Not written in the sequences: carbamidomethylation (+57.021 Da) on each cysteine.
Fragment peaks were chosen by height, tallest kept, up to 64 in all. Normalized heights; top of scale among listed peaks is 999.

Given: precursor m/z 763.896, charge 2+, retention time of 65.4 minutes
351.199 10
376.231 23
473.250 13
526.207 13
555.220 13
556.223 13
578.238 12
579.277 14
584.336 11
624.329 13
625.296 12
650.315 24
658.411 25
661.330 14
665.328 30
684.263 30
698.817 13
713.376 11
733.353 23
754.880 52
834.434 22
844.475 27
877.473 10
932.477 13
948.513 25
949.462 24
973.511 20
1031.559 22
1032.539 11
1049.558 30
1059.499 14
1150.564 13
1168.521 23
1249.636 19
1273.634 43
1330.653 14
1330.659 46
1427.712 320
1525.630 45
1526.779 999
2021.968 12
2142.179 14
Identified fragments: 351.199 [b4], 579.277 [y5], 624.329 [int PVQDAL], 650.315 [y6], 834.434 [y8], 877.473 [b9], 948.513 [b10], 949.462 [y9], 1032.539 [b11-NH3], 1049.558 [b11], 1059.499 [y10-H2O], 1249.636 [b13], 1273.634 [y12], 1330.659 [y13], 1427.712 [y14], 1526.779 [prec]
Top candidate: VPGPVQDALATAEMK 0.99
Modifications: none | Chemical formula: C66H111N17O22S | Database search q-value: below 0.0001 | Source protein: Hypoxia up-regulated protein 1 (hyou1, A0A8D0CW97) | Observed mass: 1525.777 Da | Stretches of unproven order: V5-Q6, A8-L9, A12-E13, M14-K15

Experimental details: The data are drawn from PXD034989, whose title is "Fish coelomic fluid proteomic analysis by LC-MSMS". The study characterises the proteome of rainbow trout coelomic fluid and looks for proteins that explain why salmonid eggs stay viable after ovulation. Coelomic fluid from three salmonid species was compared with ovarian fluid from non-salmonid fishes. Rainbow trout coelomic fluid was also fractionated by gel filtration and anion exchange, and the fractions that preserved egg viability were analysed. Proteins were subjected to digestion with trypsin. Which instrument? timsTOF Pro.